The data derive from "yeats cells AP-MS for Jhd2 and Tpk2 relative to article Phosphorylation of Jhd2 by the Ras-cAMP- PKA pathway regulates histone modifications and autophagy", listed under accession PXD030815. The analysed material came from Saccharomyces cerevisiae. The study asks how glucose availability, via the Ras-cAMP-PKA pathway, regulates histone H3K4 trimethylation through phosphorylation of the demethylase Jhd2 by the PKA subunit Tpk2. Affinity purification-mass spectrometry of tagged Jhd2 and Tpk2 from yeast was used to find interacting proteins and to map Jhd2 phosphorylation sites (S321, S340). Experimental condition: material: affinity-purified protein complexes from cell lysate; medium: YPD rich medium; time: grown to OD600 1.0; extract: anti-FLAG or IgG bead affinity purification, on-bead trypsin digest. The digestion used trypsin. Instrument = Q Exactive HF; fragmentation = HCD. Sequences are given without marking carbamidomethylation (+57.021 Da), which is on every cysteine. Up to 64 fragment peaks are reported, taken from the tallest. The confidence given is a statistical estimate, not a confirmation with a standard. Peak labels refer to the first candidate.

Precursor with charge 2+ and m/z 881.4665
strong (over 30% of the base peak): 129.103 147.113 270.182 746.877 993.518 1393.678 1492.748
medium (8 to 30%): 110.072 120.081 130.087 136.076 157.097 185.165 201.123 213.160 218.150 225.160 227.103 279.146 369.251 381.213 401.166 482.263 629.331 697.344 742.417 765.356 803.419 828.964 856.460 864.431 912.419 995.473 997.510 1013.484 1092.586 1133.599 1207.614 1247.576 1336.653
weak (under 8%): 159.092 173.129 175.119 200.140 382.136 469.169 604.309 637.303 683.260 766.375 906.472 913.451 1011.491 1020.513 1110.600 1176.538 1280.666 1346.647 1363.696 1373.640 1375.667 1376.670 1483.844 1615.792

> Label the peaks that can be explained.
147.113 (y1 +K), 218.150 (y2 +A), 381.213 (y3 +Y), 482.263 (y4 +T), 629.331 (y5 +F), 742.417 (y6 +L), 856.460 (y7 +N), 993.518 (y8 +H), 1092.586 (y9 +V), 1207.614 (y10 +D), 604.309 (y10++), 1336.653 (y11 +E), 1393.678 (y12 +G), 697.344 (y12++), 1492.748 (y13 +V), 746.877 (y13++), 803.419 (y14++ +I), 157.097 (b2 +GV), 270.182 (b3 +I), 369.251 (b4 +V), 906.472 (b9), 1020.513 (b10 +N), 1133.599 (b11 +L), 1280.666 (b12 +F), 130.087 (y1-NH3), 200.140 (y2-H2O), 201.123 (y2-NH3), 1375.667 (y12-H2O), 1363.696 (b13-H2O), 129.103 (a2), 185.165 (int(VI-CO)), 213.160 (int(VI)), 401.166 (int(VGED)), 110.072 (imm(H)), 120.081 (imm(F)), 136.076 (imm(Y)), 1376.670 (y12-H2O 13C)

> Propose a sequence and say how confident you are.
  GVIVGEDVHNLFTYAK [confident, 99%]